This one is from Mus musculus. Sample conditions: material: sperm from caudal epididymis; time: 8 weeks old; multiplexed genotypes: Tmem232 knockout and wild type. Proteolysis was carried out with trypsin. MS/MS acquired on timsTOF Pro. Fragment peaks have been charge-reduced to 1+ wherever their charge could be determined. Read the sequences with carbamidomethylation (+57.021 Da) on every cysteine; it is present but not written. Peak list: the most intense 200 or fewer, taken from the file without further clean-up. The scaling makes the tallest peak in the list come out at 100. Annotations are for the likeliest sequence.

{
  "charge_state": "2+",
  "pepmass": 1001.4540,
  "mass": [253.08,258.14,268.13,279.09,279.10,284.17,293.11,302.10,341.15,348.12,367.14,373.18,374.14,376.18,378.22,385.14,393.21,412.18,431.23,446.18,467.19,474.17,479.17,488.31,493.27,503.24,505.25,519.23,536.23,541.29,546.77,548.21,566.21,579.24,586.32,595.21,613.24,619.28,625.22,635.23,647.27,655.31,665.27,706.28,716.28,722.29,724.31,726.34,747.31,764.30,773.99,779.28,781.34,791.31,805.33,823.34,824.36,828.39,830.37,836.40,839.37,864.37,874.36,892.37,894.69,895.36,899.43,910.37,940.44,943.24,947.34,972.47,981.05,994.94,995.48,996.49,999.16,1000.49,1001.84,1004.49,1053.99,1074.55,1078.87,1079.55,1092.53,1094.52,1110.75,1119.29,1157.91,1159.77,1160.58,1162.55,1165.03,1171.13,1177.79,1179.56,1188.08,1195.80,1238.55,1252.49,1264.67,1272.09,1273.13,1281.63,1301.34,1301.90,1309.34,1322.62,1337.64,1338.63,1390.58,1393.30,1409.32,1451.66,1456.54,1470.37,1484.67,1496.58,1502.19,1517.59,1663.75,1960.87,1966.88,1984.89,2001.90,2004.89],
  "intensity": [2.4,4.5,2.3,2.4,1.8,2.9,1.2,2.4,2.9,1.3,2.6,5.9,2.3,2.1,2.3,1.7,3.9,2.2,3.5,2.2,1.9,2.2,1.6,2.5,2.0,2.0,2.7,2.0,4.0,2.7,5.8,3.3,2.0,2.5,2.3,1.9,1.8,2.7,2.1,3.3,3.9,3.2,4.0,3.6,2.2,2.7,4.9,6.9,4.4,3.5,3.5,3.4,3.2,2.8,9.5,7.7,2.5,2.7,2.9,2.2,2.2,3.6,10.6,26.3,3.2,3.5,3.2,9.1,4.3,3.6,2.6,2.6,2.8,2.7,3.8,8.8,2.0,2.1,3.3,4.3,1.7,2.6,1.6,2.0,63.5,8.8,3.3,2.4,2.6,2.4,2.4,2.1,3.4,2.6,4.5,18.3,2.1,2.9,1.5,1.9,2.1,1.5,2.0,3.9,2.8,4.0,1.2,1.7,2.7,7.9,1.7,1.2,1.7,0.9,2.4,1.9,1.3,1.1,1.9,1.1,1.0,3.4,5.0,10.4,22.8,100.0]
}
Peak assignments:
655.31	y5
726.34	y6
995.48	y9
1092.53	y10
546.77	y10(2+)
1179.56	y11
1337.64	y13
258.14	b3
536.23	b5
665.27	b6
722.29	b7
823.34	b8
910.37	b9
1162.55	y11-17
864.37	y16-17(2+)
647.27	b6-18
805.33	b8-18
892.37	b9-18
2001.90	precursor
302.10	int DEG
Proposed peptide: SAVYDEGTSPPATAYDTTR [0.99]
Calculated monoisotopic mass: 2000.8963 Da
Error: -1.4 ppm
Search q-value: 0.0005
Taxon: Mus musculus
Precursor neutral mass: 2000.893 Da
Peptide ends: one end was not made by the enzyme